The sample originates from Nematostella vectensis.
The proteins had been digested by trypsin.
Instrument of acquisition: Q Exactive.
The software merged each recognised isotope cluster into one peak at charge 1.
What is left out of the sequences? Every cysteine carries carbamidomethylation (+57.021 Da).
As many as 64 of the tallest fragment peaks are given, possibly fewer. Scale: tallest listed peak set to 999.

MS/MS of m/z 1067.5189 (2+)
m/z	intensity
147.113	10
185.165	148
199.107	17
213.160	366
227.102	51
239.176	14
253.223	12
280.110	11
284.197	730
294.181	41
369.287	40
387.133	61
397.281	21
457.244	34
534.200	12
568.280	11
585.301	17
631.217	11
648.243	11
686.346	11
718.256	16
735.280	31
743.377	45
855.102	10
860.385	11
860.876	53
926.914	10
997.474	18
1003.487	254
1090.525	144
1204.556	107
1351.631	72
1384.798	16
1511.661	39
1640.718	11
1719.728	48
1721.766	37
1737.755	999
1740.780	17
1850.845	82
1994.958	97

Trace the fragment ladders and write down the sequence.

Since the precursor at m/z 1067.5189 has charge 2+, its neutral mass is 2133.023 Da.

y ions read from the C-terminal end; the starting point is water plus a proton (19.018):
y1 147.113: +128.095 = K
y2 294.181: +147.068 = F
y3 457.244: +163.063 = Y
y4 585.301: +128.057 = Q
y5 686.346: +101.045 = T
y6 743.377: +57.031 = G
y8 1003.487: +260.110 = maybe L/I + M(+15.99), or P + Y; order not shown
y9 1090.525: +87.038 = S
y10 1204.556: +114.031 = N
y11 1351.631: +147.075 = F
y12 1511.661: +160.030 = C(+57.02)
y13 1640.718: +129.057 = E
y14 1737.755: +97.037 = P
y15 1850.845: +113.090 = L/I
Mass difference, last y ion to MH+: 283.19 = a gap, left open

b ladder, read from the N-terminal end, beginning with a proton (1.007):
b2 213.160: +212.153 = maybe L/I + V; order not shown
b3 284.197: +71.037 = A
b4 397.281: +113.084 = L/I

Sequence with mass gaps: <212.153>ALPECFNS<260.110>GTQYFK. Leu and Ile weigh the same, so both are written L.

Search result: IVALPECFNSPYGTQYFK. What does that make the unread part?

212.153 = IV (calculated 212.152)
260.110 = PY (calculated 260.116)
Peptide mass: 2133.024 Da (calculated).

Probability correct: 0.99
Ions assigned: 1737.76 y14; 284.20 b3; 213.16 b2; 1003.49 y8; 185.17 a2; 1090.53 y9; 1204.56 y10; 1850.85 y15; 1351.63 y11; 387.13 PEC internal; 860.88 y14-NH3^2+; 227.10 PE internal; 743.38 y6; 294.18 y2; 369.29 a4; 1511.66 y12; 457.24 y3; 735.28 PECFNS internal; 397.28 b4; 585.30 y4; 199.11 PE-CO internal; 534.20 PECF internal; 860.39 y14-H2O^2+; 686.35 y5; 648.24 PECFN internal; 568.28 y4-NH3; 1640.72 y13; 147.11 y1